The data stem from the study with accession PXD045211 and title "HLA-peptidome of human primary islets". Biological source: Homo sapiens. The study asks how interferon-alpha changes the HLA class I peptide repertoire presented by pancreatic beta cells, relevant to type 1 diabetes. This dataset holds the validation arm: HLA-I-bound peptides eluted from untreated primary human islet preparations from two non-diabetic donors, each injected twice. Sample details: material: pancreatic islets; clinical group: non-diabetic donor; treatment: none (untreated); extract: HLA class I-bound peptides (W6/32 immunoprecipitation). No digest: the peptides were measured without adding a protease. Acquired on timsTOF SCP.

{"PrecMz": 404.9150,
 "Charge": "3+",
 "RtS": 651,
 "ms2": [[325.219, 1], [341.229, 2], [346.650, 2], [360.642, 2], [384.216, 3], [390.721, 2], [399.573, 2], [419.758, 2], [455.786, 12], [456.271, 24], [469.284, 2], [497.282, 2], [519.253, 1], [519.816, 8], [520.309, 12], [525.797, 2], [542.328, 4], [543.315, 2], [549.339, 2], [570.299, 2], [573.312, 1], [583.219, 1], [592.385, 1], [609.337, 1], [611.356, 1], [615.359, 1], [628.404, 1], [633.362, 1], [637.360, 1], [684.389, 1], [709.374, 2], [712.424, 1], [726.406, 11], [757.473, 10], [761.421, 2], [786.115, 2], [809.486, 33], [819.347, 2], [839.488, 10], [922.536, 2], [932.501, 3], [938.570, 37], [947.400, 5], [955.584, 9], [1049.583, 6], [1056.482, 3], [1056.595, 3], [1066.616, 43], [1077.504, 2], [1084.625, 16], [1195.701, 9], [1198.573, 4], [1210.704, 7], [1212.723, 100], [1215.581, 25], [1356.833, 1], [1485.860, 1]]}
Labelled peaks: b3 (341.229), b4 (456.271), y10-H2O²⁺ (519.816), y10-NH3²⁺ (520.309), b6 (570.299), b7-NH3 (709.374), b7 (726.406), y7 (757.473), b8 (839.488), b9 (938.570), b10-NH3 (1049.583), y10 (1056.595), b10 (1066.616), p (1212.723)
Leading candidate: RLADGGRLVQK (prob. 99%)
Chemical formula: C51H93N19O15 | Mass error: +11.0 ppm | Bonds covered: 8 of 10 | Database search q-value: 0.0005 | From protein: NSFL1 cofactor p47 (NSFL1C, Q9UNZ2) | Residues: 301-311 | Protein's organism: Homo sapiens